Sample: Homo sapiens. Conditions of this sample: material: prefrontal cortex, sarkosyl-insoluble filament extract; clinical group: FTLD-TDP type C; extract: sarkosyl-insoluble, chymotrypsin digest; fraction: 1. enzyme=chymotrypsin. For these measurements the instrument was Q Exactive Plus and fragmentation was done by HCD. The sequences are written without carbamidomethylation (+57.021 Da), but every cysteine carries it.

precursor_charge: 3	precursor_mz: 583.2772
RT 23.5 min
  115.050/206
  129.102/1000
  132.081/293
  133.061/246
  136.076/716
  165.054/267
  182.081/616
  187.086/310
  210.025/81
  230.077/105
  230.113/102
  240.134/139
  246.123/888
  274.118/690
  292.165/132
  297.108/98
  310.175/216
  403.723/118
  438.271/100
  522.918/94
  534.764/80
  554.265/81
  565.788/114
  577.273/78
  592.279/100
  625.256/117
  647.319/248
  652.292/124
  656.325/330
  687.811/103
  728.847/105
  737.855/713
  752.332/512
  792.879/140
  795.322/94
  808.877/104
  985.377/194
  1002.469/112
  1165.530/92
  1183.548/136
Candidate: SWYKDDEEKEKKY (prob. 0.99)
Calculated monoisotopic mass: 1746.8101 Da | Mass error: -0.2 ppm | Share of listed intensity explained: 54% | Precursor neutral mass: 1746.810 Da
Peak labels:
  115.050/206 (unassigned)
  129.102/1000 (unassigned)
  132.081/293 (unassigned)
  133.061/246 (unassigned)
  136.076/716 (immonium Y)
  165.054/267 (unassigned)
  182.081/616 (y1)
  187.086/310 (unassigned)
  210.025/81 (unassigned)
  230.077/105 (unassigned)
  230.113/102 (unassigned)
  240.134/139 (unassigned)
  246.123/888 (a2)
  274.118/690 (b2)
  292.165/132 (y2-H2O)
  297.108/98 (unassigned)
  310.175/216 (y2)
  403.723/118 (y6-H2O 2+)
  438.271/100 (y3)
  522.918/94 (unassigned)
  534.764/80 (y8 2+)
  554.265/81 (y12 3+)
  565.788/114 (unassigned)
  577.273/78 (p-H2O 3+)
  592.279/100 (y9 2+)
  625.256/117 (unassigned)
  647.319/248 (y10-H2O 2+)
  652.292/124 (unassigned)
  656.325/330 (y10 2+)
  687.811/103 (unassigned)
  728.847/105 (y11-H2O 2+)
  737.855/713 (y11 2+)
  752.332/512 (unassigned)
  792.879/140 (unassigned)
  795.322/94 (unassigned)
  808.877/104 (unassigned)
  985.377/194 (unassigned)
  1002.469/112 (unassigned)
  1165.530/92 (y9-H2O)
  1183.548/136 (y9)